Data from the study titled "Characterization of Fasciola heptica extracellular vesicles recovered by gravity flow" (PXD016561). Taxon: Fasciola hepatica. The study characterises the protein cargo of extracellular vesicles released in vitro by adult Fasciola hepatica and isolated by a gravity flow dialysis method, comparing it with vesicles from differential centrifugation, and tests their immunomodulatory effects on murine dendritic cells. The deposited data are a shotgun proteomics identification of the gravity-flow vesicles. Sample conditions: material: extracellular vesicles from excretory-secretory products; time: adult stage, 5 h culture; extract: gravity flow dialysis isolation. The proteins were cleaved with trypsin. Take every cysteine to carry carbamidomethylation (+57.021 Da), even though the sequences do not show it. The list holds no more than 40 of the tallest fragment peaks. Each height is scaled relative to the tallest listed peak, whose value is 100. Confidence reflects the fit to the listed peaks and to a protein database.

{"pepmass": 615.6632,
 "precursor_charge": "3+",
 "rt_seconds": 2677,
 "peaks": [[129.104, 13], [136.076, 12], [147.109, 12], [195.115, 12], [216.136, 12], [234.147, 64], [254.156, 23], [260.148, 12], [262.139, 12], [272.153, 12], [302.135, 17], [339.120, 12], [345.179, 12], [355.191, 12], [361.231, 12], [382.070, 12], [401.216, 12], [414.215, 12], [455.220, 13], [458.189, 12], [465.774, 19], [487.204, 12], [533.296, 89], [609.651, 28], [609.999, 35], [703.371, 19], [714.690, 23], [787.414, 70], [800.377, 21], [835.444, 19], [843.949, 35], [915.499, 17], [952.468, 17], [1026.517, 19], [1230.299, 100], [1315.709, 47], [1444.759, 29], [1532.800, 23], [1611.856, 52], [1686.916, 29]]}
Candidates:
- GTLEEQREQLKGLESK [strong]
Modified residues: none | Theoretical neutral mass: 1843.9640 Da | Bond coverage: 6 of 15 | Organism: Fasciola hepatica | Precursor neutral mass: 1843.968 Da | Residues whose order the peaks leave open: G1-T2, Q6-K11, G12-E14, S15-K16
Interpreted peaks: y2 at 234.147 | y5 at 533.296 | y11 at 1315.709 | y12 at 1444.759 | y13^2 at 787.414 | y14 at 1686.916 | y14^2 at 843.949 | b14 at 1611.856 | y1-H2O at 129.104 | y2-H2O at 216.136 | y3-H2O at 345.179 | y14-NH3^2 at 835.444 | precursor-H2O^3 at 609.651 | int EQR at 414.215